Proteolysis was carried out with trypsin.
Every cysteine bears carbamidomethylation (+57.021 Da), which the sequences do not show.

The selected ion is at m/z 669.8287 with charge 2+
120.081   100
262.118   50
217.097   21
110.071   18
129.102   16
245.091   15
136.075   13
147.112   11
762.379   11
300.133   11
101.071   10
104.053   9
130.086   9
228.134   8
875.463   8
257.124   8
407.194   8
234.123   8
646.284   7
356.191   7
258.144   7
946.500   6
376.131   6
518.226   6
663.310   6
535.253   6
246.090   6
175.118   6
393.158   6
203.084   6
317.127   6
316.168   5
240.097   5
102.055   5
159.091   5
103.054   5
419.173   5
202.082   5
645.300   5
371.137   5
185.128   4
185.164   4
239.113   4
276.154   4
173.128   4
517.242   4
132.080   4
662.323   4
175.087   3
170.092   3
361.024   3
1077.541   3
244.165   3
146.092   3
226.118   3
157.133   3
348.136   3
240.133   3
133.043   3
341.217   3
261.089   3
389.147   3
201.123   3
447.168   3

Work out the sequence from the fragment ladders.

Neutral precursor mass: 1337.643 Da, from m/z 669.8287 at charge 2+.

y ladder as read from the C-terminus, with water plus a proton (19.018) as the base:
y1 147.112: +128.094 = K
y2 276.154: +129.042 = E
y3 407.194: +131.040 = M
y4 535.253: +128.059 = Q
y5 663.310: +128.057 = Q
y6 762.379: +99.069 = V
y7 875.463: +113.084 = L/I
y8 946.500: +71.037 = A
y9 1077.541: +131.041 = M
From the last y ion to the whole peptide (MH+): 261.11 = a gap consistent with F + N

b ladder as read from the N-terminus, with a proton (1.007) as the base:
b2 262.118: +261.111 = a gap consistent with F + N
b3 393.158: +131.040 = M

The steps fix [261.111]MALVQQMEK, where a mass stands for residues that they leave open. Any L could be I.

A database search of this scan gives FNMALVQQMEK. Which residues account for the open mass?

- FN: calculated 261.111, observed 261.111
The whole peptide comes to 1337.647 Da, against 1337.643 measured.

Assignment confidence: near certain
Ion assignments: 120.081 Imm-F | 262.118 b2 | 129.102 y1-H2O | 245.091 b2-NH3 | 147.112 y1 | 762.379 y6 | 101.071 Imm-Q | 104.053 Imm-M | 130.086 y1-NH3 | 228.134 internal VQ | 875.463 y7 | 257.124 internal QQ | 407.194 y3 | 234.123 a2 | 646.284 y5-NH3 | 356.191 internal VQQ | 258.144 y2-H2O | 946.500 y8 | 376.131 b3-NH3 | 518.226 y4-NH3 | 663.310 y5 | 535.253 y4 | 246.090 internal NM | 393.158 b3 | 203.084 internal MA | 317.127 internal NMA | 316.168 internal MAL | 102.055 Imm-E | 645.300 y5-H2O | 371.137 internal QME-H2O | 185.128 internal AL | 276.154 y2 | 517.242 y4-H2O | 1077.541 y9 | 157.133 internal AL-CO | 341.217 internal LVQ | 261.089 internal ME | 389.147 internal QME | 447.168 b4-NH3